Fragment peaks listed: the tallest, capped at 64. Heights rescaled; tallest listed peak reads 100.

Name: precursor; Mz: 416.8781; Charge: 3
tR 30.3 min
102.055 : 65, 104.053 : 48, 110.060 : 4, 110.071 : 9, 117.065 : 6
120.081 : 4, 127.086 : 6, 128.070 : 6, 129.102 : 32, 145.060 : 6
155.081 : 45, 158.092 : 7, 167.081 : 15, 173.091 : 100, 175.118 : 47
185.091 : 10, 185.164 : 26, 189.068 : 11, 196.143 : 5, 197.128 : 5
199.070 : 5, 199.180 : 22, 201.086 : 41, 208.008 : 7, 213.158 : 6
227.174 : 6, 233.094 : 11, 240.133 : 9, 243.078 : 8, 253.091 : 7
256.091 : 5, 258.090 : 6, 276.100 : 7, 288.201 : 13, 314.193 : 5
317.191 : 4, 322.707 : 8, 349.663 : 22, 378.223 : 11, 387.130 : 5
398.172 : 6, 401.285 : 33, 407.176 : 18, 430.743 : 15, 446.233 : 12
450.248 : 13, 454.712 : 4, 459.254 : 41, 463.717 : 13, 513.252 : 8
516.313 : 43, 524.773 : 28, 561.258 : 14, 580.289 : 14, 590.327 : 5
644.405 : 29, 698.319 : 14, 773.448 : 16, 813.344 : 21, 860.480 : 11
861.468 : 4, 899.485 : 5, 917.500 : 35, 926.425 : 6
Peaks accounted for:
175.118,y1
288.201,y2
401.285,y3
516.313,y4
644.405,y5
322.707,y5²⁺
773.448,y6
860.480,y7
430.743,y7²⁺
917.500,y8
459.254,y8²⁺
524.773,y9²⁺
201.086,b2
158.092,y1-NH3
314.193,y5-NH3²⁺
378.223,y6-H2O²⁺
899.485,y8-H2O
450.248,y8-H2O²⁺
580.289,y10-H2O²⁺
173.091,a2
117.065,internal GS-CO
145.060,internal GS
189.068,internal MG
199.180,internal LL-CO
227.174,internal LL
258.090,internal MGS-H2O
276.100,internal MGS
102.055,immonium E
104.053,immonium M
Call: AEMGSEKDLLR
Match confidence: 0.99
PTMs: none | Chemical formula: C51H89N15O19S | Monoisotopic mass: 1247.6180 Da | Share of listed intensity explained: 64% | Bond coverage: 9 of 10 | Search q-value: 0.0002 | Source protein: Aconitate hydratase A (acnA, A0A0K2G845) | Protein's organism: Nitrospira moscoviensis | Precursor neutral mass: 1247.612 Da | Stretches of unproven order: A1-E2

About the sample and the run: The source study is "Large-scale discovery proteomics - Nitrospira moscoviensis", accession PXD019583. The sample originates from Nitrospira moscoviensis. Sample details: run type: fraction series; strain: M-1; genome: NZ_CP011801.1; material: cells; medium: NOB mineral salts medium with nitrite; setting: membrane bioreactor, steady state; extract: soluble protein fraction, high pH reversed-phase fractionated; fraction: high pH fraction 2. The protease used was trypsin. Data were collected on Q Exactive.